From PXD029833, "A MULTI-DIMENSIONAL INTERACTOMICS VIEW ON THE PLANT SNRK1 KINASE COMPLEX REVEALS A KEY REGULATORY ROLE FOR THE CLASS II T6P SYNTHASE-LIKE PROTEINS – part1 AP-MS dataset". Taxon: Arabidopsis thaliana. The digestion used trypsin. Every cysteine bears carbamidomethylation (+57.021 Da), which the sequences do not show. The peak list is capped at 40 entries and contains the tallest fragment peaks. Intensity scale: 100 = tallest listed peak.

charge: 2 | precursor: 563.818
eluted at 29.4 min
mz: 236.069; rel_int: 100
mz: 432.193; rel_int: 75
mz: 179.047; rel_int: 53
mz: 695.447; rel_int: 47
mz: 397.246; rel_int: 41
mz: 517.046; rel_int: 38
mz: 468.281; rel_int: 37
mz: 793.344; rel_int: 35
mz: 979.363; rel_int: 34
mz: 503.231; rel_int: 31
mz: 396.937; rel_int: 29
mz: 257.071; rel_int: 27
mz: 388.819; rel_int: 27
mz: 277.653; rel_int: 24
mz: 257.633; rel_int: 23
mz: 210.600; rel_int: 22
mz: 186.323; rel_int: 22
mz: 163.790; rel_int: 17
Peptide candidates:
* VKPTVVAPVGC	fairly high, 90%
Modifications: only the fixed ones
Monoisotopic mass: 1125.6216 Da
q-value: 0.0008
Neutral mass: 1125.621 Da
Residues whose order the peaks leave open: V1-V6, P8-V9
Annotation:
ion	m/z
y2	236.07
y4	432.19
y1	179.05
b7	695.45
internal-PTVV	397.25
internal-PTVVA	468.28
y5	503.23